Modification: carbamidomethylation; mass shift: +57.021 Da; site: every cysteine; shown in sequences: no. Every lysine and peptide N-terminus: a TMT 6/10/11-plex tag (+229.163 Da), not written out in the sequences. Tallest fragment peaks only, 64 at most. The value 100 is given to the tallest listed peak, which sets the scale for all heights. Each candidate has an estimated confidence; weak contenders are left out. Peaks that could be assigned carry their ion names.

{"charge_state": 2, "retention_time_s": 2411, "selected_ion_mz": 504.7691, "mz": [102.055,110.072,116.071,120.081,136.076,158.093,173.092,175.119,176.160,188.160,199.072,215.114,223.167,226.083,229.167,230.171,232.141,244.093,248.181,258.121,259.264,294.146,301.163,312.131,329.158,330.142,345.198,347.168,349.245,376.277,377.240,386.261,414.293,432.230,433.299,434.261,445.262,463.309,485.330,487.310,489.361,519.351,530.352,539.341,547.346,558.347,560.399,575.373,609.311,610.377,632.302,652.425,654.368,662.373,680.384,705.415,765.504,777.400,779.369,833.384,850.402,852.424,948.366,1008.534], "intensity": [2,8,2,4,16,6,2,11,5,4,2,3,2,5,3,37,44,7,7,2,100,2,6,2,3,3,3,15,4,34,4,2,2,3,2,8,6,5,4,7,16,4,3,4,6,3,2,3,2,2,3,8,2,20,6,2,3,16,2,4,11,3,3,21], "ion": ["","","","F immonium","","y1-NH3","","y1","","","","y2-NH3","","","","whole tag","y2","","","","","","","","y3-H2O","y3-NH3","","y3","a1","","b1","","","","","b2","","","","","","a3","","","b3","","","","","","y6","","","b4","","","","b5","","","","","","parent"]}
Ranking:
1. FGLDDGR | confident
Formula: C41[13C]4H70N11[15N]O14
Calculated mass: 1007.5239 Da
Explained intensity: 40%
Bonds covered: 6 of 6
Protein: RNA polymerase sigma factor SigA (sigA, P06224)
Residues: 322-328
Order not shown by the fragments: none

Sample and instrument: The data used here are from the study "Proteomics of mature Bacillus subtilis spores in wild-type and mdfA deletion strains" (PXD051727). Material from Bacillus subtilis PY79 was analysed. Enzyme: trypsin. Instrument for these spectra: Orbitrap Fusion.